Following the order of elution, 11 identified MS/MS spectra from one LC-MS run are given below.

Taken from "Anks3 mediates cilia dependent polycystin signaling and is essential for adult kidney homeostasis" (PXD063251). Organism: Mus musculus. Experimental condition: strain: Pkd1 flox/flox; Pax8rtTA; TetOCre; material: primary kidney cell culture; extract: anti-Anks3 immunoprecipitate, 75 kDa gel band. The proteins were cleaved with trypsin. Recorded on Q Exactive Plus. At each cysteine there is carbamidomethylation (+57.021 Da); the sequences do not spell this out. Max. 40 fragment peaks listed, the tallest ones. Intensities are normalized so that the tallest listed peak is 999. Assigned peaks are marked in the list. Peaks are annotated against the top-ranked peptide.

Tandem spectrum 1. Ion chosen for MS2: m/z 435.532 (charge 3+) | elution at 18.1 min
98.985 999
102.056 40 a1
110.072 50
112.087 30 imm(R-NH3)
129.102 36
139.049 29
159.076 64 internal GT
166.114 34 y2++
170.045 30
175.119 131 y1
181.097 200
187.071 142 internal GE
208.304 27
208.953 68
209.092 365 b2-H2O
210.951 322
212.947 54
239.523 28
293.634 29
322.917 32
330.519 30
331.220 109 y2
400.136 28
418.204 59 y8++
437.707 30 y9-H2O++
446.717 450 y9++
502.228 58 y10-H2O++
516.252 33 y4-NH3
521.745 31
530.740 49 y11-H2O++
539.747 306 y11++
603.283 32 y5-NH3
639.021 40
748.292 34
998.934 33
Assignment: EPGEGGGTSSDRR, strong, 90%
Intensity explained: 48%; Neutral mass: 1303.574 Da

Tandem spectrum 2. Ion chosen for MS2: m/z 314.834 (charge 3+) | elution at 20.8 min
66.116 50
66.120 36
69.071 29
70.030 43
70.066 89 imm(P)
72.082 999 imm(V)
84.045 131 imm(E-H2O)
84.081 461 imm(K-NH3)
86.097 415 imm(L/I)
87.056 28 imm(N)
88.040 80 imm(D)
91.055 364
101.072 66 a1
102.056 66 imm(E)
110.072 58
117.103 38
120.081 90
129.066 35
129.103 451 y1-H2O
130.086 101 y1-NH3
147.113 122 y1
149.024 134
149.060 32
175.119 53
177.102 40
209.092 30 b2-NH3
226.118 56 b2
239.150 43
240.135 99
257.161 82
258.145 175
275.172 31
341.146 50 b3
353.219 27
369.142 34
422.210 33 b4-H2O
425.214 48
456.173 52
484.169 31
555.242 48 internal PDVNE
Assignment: QPDVNELK, strong, 85% / other, very weak, 15%
Intensity explained: 67%; Neutral mass: 941.480 Da

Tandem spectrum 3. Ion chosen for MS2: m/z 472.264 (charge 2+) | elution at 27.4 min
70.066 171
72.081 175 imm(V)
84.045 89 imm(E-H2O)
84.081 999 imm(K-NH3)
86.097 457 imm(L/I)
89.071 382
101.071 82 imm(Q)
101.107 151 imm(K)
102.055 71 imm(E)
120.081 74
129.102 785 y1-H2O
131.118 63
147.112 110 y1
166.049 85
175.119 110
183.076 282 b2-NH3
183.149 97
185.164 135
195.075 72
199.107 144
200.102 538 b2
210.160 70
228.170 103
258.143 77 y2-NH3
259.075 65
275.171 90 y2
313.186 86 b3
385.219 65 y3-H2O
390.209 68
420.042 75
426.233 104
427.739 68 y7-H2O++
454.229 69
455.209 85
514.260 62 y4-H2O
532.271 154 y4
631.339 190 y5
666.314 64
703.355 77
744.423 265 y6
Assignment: AQLVEQQK, very strong, 99%
Intensity explained: 69%; Neutral mass: 942.513 Da

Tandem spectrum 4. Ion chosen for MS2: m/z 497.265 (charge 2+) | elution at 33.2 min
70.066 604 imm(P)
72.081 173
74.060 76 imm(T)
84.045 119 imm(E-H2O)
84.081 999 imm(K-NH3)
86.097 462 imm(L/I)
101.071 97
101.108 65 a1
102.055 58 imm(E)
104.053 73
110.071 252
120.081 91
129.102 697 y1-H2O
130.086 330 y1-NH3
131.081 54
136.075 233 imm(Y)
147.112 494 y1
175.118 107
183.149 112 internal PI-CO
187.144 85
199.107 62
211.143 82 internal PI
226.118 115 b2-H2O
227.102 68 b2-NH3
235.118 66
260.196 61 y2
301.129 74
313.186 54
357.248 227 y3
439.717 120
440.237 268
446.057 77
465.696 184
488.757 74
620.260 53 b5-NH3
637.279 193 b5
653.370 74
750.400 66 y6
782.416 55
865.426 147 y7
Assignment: KDETYPIK, very strong, 99%
Intensity explained: 72%; Neutral mass: 992.515 Da

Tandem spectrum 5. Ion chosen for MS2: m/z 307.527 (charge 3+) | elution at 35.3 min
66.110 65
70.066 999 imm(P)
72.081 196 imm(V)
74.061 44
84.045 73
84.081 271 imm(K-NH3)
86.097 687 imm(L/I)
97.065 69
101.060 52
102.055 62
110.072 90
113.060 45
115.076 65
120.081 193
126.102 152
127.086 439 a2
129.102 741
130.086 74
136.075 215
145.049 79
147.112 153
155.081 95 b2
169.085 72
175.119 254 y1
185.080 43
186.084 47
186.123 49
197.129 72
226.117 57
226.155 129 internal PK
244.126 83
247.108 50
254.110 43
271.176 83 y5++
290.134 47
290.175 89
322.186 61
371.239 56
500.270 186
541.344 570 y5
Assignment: GPPKPGIVR, strong, 90%
Intensity explained: 54%; Neutral mass: 919.559 Da

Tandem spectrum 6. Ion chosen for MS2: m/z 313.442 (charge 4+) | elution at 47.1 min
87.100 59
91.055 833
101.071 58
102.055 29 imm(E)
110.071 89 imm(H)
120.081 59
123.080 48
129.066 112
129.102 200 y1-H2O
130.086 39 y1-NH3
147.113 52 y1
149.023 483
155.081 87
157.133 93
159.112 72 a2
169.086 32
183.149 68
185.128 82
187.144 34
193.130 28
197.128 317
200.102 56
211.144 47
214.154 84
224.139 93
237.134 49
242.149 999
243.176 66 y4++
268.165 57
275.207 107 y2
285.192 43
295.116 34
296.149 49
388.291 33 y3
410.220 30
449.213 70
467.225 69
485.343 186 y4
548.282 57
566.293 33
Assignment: SVHETVLPIKK, strong, 90%
Intensity explained: 17%; Neutral mass: 1249.739 Da

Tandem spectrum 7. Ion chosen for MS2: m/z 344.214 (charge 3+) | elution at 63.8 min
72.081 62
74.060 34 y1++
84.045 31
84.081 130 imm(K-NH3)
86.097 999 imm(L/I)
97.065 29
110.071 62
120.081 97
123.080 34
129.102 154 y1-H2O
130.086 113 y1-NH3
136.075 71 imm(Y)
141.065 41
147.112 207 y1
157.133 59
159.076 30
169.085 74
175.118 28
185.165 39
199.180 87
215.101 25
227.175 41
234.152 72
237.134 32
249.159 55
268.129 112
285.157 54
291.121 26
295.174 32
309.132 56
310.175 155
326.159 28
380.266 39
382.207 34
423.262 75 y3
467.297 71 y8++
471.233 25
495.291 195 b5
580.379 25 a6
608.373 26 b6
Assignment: PAKTPIYLK, strong, 85% / other, very weak, 15%
Intensity explained: 59%; Neutral mass: 1029.620 Da

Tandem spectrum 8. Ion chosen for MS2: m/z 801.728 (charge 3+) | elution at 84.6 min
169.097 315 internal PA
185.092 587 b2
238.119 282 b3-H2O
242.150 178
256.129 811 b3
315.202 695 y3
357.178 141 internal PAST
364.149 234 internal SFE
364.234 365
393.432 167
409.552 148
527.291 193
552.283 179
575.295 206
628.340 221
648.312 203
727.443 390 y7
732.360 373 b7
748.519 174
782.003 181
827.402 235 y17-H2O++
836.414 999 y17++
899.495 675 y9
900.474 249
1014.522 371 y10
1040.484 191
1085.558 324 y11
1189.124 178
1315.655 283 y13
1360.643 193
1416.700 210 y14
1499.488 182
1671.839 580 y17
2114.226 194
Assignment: SPASFEIPASTTEADGDGLNKPAK, strong, 90%
Intensity explained: 69%; Neutral mass: 2402.162 Da

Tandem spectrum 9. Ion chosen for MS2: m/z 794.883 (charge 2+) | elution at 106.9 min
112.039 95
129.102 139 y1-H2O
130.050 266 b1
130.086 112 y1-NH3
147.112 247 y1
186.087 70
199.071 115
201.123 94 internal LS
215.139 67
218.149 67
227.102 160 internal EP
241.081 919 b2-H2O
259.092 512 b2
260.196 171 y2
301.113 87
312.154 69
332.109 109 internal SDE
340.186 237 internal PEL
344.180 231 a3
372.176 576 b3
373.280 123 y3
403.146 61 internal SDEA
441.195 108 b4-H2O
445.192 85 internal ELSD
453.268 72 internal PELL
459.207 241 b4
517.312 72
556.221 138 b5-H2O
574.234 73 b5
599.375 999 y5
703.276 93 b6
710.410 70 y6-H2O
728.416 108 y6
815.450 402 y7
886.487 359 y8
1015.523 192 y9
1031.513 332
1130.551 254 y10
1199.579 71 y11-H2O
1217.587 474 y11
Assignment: (ac)-SELSDEASEPELLK, very strong, 99%
Intensity explained: 89%; Neutral mass: 1587.751 Da

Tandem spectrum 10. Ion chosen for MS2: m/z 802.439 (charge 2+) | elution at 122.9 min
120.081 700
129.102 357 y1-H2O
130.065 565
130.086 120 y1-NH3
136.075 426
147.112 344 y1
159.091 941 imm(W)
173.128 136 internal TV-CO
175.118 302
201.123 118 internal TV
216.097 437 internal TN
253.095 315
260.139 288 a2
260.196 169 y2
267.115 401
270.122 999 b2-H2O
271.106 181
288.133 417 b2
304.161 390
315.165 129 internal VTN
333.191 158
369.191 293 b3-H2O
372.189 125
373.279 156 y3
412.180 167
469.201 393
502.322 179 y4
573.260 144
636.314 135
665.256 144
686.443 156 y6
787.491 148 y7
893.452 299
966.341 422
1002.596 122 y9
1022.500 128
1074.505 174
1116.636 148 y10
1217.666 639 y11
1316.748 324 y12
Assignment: WTVTNSQTAIELLK, very strong, 99%
Intensity explained: 54%; Neutral mass: 1602.863 Da

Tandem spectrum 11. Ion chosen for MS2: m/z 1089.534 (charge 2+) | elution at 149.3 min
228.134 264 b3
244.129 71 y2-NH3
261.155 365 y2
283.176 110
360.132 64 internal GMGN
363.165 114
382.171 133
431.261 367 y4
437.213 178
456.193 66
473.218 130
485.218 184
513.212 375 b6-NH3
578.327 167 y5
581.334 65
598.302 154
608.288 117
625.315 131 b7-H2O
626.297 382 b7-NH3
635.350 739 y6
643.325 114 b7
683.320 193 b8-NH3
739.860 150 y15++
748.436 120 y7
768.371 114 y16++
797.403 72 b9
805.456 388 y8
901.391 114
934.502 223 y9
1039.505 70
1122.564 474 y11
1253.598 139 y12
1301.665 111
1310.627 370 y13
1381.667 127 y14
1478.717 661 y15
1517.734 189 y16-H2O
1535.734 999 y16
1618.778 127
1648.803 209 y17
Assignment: GIGMGNLGPAGMGMEGIGFGINK, very strong, 98%
Intensity explained: 82%; Neutral mass: 2177.053 Da